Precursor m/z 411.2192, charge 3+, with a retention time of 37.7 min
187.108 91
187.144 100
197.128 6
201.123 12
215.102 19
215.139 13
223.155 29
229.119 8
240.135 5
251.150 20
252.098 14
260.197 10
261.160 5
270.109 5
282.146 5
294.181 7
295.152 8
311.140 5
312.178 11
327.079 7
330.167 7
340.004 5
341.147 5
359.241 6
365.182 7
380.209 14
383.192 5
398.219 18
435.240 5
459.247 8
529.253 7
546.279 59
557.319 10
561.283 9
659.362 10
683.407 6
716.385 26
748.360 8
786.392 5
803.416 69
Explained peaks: y2 (312.178) | y3 (459.247) | y4 (546.279) | y5 (659.362) | y6 (716.385) | y7 (803.416) | b2 (215.139) | b3 (330.167) | y2-NH3 (295.152) | y4-NH3 (529.253) | y7-NH3 (786.392) | b2-H2O (197.128) | a2 (187.144) | internal VS (187.108) | internal IS (201.123) | internal DV (215.102) | internal LD (229.119)
First choice: TLDVSGISFHR
Conf.: 0.99
Chemical formula: C54H86N16O17; Monoisotopic mass: 1230.6357 Da; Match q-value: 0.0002; From protein: Enoyl-[acyl-carrier-protein] reductase [NADH] (fabI, Q8KFH6); Observed mass: 1230.636 Da

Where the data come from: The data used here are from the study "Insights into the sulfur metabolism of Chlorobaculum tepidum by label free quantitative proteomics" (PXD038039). The material is from Chlorobaculum tepidum TLS. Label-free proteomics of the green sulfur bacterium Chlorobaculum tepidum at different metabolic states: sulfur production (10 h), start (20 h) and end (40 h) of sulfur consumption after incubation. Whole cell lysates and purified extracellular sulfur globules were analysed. Recorded for this sample: material: extracellular sulfur globules; time: 20 hours post incubation. Enzymatic digestion was performed using trypsin. The data were collected using HCD fragmentation.